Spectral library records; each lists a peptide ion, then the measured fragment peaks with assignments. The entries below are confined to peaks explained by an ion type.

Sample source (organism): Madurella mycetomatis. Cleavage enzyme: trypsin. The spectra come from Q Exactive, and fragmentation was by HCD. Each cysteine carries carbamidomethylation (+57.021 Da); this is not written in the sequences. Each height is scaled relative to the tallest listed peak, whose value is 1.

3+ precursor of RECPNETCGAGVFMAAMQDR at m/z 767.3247
pic 158.092 / 0.15 = y1-NH3+
pic 175.119 / 0.60 = y1+
pic 212.103 / 0.17 = int. PN
pic 228.133 / 0.14 = int. AGV
pic 251.121 / 0.15 = int. FM-CO
pic 274.122 / 0.12 = int. MAA
pic 279.116 / 0.12 = int. FM
pic 289.098 / 0.12 = int. CGA
pic 290.148 / 0.18 = y2+
pic 341.147 / 0.16 = int. PNE
pic 401.183 / 0.11 = y3-NH3+
pic 446.176 / 0.55 = b3+
pic 549.249 / 0.18 = y4+
pic 620.283 / 0.51 = y5+
pic 657.279 / 0.27 = b5+
pic 691.322 / 0.89 = y6+
pic 786.322 / 0.50 = b6+
pic 822.359 / 0.69 = y7+
pic 870.379 / 0.15 = y16-H2O++
pic 969.422 / 1.00 = y8+
pic 1104.424 / 0.17 = b9+
pic 1125.518 / 0.45 = y10+
pic 1204.479 / 0.19 = a11+
pic 1232.485 / 0.71 = b11+
Certainty: 99%